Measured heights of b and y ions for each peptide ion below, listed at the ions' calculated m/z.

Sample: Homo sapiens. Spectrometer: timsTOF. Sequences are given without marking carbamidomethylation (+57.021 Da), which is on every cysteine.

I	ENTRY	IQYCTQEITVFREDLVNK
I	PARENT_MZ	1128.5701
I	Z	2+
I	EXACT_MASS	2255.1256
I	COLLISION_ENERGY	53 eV
m/e | Intensity | Annotation
----- | ----- | -----
473.308 | 1000 | y4
873.479 | 774 | y7
1020.547 | 968 | y8
1036.477 | 855 | b8
1220.663 | 855 | y10
1333.747 | 984 | y11

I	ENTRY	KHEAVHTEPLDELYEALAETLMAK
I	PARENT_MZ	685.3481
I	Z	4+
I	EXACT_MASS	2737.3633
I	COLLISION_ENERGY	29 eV
m/e | Intensity | Annotation
----- | ----- | -----
563.322 | 1000 | y5
565.309 | 191 | b5
620.318 | 469 | y11++
629.315 | 522 | b11++
692.365 | 530 | y6
693.836 | 722 | b12++
750.378 | 722 | b13++
763.402 | 356 | y7
831.910 | 557 | b14++
876.486 | 539 | y8
896.431 | 678 | b15++
931.950 | 696 | b16++
932.458 | 496 | b8

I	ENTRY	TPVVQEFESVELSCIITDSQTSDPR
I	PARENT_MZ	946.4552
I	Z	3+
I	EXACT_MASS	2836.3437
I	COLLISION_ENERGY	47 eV
m/e | Intensity | Annotation
----- | ----- | -----
272.172 | 595 | y2
525.303 | 1000 | b5
575.278 | 643 | y5
654.346 | 389 | b6
703.337 | 714 | y6
790.369 | 516 | y7
801.414 | 952 | b7
905.396 | 540 | y8
930.457 | 167 | b8
1006.444 | 516 | y9
1017.489 | 460 | b9
1116.557 | 95 | b10
1119.528 | 548 | y10
1232.612 | 111 | y11

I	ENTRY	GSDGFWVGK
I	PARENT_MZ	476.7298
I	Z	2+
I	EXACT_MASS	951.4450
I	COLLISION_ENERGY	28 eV
m/e | Intensity | Annotation
----- | ----- | -----
204.134 | 707 | y2
260.088 | 580 | b3
303.203 | 807 | y3
464.178 | 380 | b5
489.282 | 1000 | y4
636.350 | 553 | y5
650.257 | 380 | b6
693.372 | 927 | y6
808.399 | 847 | y7

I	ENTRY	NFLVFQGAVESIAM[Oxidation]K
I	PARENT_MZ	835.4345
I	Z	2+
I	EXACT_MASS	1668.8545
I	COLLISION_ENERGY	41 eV
m/e | Intensity | Annotation
----- | ----- | -----
262.119 | 436 | b2
294.148 | 891 | y2
375.203 | 1000 | b3
565.301 | 901 | y5
621.340 | 119 | b5
694.344 | 505 | y6
921.471 | 446 | y9
1196.598 | 218 | y11

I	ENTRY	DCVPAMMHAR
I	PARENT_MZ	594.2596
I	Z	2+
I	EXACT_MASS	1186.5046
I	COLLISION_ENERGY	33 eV
m/e | Intensity | Annotation
----- | ----- | -----
276.065 | 728 | b2
375.133 | 196 | b3
383.215 | 185 | y3
514.255 | 254 | y4
645.296 | 333 | y5
716.333 | 431 | y6
813.386 | 1000 | y7
912.454 | 272 | y8

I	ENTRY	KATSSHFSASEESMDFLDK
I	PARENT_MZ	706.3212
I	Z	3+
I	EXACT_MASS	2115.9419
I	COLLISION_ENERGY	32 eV
m/e | Intensity | Annotation
----- | ----- | -----
375.224 | 1000 | y3
502.743 | 752 | b10++
567.265 | 928 | b11++
631.786 | 752 | b12++
637.319 | 309 | y5
759.378 | 93 | b7
768.360 | 619 | y6
855.392 | 897 | y7
865.372 | 649 | y15++
984.434 | 371 | y8
985.925 | 701 | b18++
994.931 | 412 | y18++
1004.480 | 299 | b10
1200.509 | 577 | y10

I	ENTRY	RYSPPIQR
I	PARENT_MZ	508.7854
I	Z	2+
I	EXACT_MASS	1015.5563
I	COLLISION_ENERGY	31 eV
m/e | Intensity | Annotation
----- | ----- | -----
320.172 | 653 | b2
407.204 | 1000 | b3
504.257 | 181 | b4
513.314 | 984 | y4
610.367 | 559 | y5
697.399 | 693 | y6
714.393 | 465 | b6
842.452 | 157 | b7
860.462 | 386 | y7

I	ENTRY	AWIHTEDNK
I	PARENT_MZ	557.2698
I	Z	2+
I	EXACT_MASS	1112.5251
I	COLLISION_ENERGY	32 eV
m/e | Intensity | Annotation
----- | ----- | -----
258.124 | 352 | b2
505.225 | 523 | y4
508.267 | 186 | b4
606.273 | 436 | y5
609.314 | 189 | b5
738.357 | 76 | b6
743.332 | 1000 | y6
853.384 | 193 | b7
856.416 | 667 | y7
967.427 | 269 | b8

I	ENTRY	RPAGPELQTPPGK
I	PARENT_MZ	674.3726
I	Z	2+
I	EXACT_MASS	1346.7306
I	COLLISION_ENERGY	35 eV
m/e | Intensity | Annotation
----- | ----- | -----
301.187 | 386 | y3
382.220 | 409 | b4
398.240 | 1000 | y4
608.315 | 506 | b6
950.505 | 153 | b9

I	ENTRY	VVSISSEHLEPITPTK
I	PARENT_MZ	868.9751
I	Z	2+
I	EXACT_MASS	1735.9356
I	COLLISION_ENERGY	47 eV
m/e | Intensity | Annotation
----- | ----- | -----
248.160 | 275 | y2
345.213 | 1000 | y3
399.260 | 280 | b4
446.261 | 230 | y4
573.324 | 385 | b6
656.398 | 695 | y6
702.367 | 445 | b7
785.440 | 260 | y7
839.426 | 230 | b8
898.524 | 365 | y8
952.510 | 240 | b9
1035.583 | 310 | y9
1081.552 | 735 | b10
1164.626 | 285 | y10
1178.605 | 185 | b11
1251.658 | 130 | y11
1291.689 | 160 | b12
1338.690 | 55 | y12